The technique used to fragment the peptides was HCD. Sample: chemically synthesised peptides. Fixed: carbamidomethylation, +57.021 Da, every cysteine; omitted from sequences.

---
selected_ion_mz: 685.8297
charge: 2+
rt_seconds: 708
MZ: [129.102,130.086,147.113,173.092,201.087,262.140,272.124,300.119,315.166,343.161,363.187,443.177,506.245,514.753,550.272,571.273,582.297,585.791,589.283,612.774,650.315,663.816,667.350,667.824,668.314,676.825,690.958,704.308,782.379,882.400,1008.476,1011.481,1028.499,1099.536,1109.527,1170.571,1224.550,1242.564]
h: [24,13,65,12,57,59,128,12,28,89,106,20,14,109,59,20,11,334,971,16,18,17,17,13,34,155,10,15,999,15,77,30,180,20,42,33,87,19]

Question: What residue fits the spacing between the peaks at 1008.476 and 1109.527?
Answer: Subtraction gives 101.051, which matches the residue mass of threonine (T) (101.048).

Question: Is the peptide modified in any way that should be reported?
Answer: No modifications to list.

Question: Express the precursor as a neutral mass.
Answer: It comes to 1369.645 Da, via (m/z − 1.00728) × 2.

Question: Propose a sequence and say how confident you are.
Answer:
1) AEAAPARDPETDK (98%)

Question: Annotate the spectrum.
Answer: y1-H2O (129.102) | y1-NH3 (130.086) | y1 (147.113) | a2 (173.092) | b2 (201.087) | y2 (262.140) | b3 (272.124) | a4 (315.166) | b4 (343.161) | y3 (363.187) | DPET internal (443.177) | y9-NH3^2 (506.245) | y9^2 (514.753) | y10^2 (550.272) | y5-H2O (571.273) | y11^2 (585.791) | y5 (589.283) | b12^2 (612.774) | y12^2 (650.315) | b7 (667.350) | p-H2O^2 (676.825) | y6 (704.308) | b8 (782.379) | b10 (1008.476) | y9-NH3 (1011.481) | y9 (1028.499) | y10 (1099.536) | b11 (1109.527) | y11 (1170.571) | b12 (1224.550)

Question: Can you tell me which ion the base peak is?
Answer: That's b8 at m/z 782.379, in other words the first 8 residues (AEAAPARD), charge 1+.

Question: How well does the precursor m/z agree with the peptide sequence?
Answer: The m/z calculates to 685.8310, so the error is -1.8 ppm.